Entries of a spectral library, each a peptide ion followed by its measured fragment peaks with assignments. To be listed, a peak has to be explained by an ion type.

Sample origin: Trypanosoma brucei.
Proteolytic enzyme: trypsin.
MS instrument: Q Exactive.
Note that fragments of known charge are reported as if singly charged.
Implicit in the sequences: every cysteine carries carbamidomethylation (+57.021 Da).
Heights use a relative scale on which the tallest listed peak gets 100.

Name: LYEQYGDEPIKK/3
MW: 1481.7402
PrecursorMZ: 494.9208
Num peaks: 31
101.07 13 immonium Q
102.06 11 immonium E
129.10 31 y1-18
130.09 10 y1-17
136.08 100 immonium Y
147.11 17 y1
173.06 4 int. GD
183.15 6 int. PI-28
211.14 3 int. PI
240.10 14 int. EQ-18
249.16 40 a2
258.11 10 int. EQ
265.12 13 int. YE-28
275.21 16 y2
277.16 10 b2
293.11 10 int. YE
336.12 5 int. YGD
339.24 8 int. PIK
403.16 4 int. YEQ-18
421.17 7 int. YEQ
485.35 27 y4
530.77 13 y9-17(2+)
596.38 15 y5-18
603.80 3 y10(2+)
614.39 9 y5
729.42 7 y6
786.44 35 y7
949.50 43 y8
1060.53 6 y9-17
1188.59 17 y10-18
1369.66 10 y11
Est. probability: 0.99

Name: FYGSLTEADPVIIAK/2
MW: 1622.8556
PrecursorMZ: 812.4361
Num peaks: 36
102.06 5 immonium E
120.08 69 immonium F
129.10 28 y1-18
130.09 11 y1-17
136.08 73 immonium Y
147.11 16 y1
169.13 8 int. PV-28
185.17 10 int. VI-28
197.13 11 int. PV
199.18 5 int. II-28
201.12 8 y2-17
213.16 10 int. VI
215.14 5 int. LT
218.15 19 y2
227.18 6 int. II
240.14 11 int. GSL-18
258.15 8 int. GSL
283.14 100 a2
290.12 8 int. YGS-18
308.12 11 int. YGS
310.21 16 int. PVI
311.14 39 b2
331.23 23 y3
368.16 17 b3
423.30 7 int. PVII
425.24 5 int. DPVI
437.18 12 b4-18
444.32 12 y4
455.19 7 b4
550.27 6 b5-18
640.44 71 y6
755.47 13 y7
826.51 26 y8
955.55 28 y9
1056.60 57 y10
1313.74 27 y13
Est. probability: 0.99

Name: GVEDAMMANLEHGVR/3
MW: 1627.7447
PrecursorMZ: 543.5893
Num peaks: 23
102.06 12 immonium E
104.05 18 immonium M
110.07 7 immonium H
129.10 100 a2
157.10 22 b2
175.09 6 int. AM-28
175.12 15 y1
187.07 4 int. DA
203.08 5 int. AM
228.13 3 int. NL
245.08 9 int. ED
298.10 6 int. EDA-18
316.11 15 int. EDA
318.11 6 int. DAM
331.21 9 y3
468.27 18 y4
579.29 6 y10(2+)
597.31 16 y5
710.40 11 y6
824.44 23 y7
895.47 57 y8
1026.52 44 y9
1157.55 3 y10
Est. probability: 0.99

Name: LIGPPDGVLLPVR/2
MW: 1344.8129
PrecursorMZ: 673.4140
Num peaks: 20
127.09 30 int. GP-28
143.12 6 int. IG-28
155.08 26 int. GP
171.11 5 int. IG
175.12 29 y1
183.15 9 int. LP-28
185.16 7 int. VL-28
197.13 6 int. PV
199.18 49 a2
211.14 6 int. LP
213.16 5 int. VL
227.18 15 b2
284.20 4 b3
371.24 21 y3
484.32 6 y4
597.41 18 y5
753.50 25 y7
965.58 100 y9
1062.63 97 y10
1119.66 57 y11
Est. probability: 0.99

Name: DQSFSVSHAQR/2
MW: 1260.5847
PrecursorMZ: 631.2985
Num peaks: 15
101.07 18 immonium Q
110.07 22 immonium H
120.08 70 immonium F
175.12 51 y1
227.07 15 b2-17
244.09 61 b2
313.11 30 b3-18
331.13 24 b3
374.22 12 y3
511.27 16 y4
697.37 28 y6
784.41 90 y7
931.47 33 y8
942.40 12 b9-17
1018.51 100 y9
Est. probability: 0.99